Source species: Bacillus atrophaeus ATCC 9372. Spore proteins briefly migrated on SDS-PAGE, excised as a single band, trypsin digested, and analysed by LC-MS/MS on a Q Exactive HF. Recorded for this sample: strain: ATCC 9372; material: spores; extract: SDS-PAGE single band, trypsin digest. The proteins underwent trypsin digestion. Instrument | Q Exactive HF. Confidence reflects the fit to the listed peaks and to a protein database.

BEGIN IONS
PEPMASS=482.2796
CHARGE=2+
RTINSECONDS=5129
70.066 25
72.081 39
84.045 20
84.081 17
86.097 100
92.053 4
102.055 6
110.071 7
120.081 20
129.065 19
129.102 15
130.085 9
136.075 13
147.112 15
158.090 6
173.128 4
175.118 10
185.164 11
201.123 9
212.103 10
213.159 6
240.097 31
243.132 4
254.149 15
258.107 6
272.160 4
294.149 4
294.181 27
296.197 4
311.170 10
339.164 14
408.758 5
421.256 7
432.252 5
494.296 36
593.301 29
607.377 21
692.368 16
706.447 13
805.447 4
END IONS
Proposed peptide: EQVISIFK, 0.99
PTMs: none; Calculated monoisotopic mass: 962.5437 Da; Backbone bonds with an ion: 5 of 7; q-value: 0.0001; Source protein: DNA polymerase I (polA, A0ABN3ZCW4); Position in protein: 269-276; Neutral mass: 962.545 Da
Assigned peaks:
y1+ +K	147.112
y2+ +F	294.181
y4+ +SI	494.296
y5+ +I	607.377
y6+ +V	706.447
b2+ +EQ	258.107
y1-H2O+	129.102
y1-NH3+	130.085
b2-H2O+	240.097
b3-H2O+	339.164
a1+	102.055
IS-CO internal	173.128
VI-CO internal	185.164
IS internal	201.123
VI internal	213.159
V immonium	72.081
E-H2O immonium	84.045
K-NH3 immonium	84.081
L/I immonium	86.097
F immonium	120.081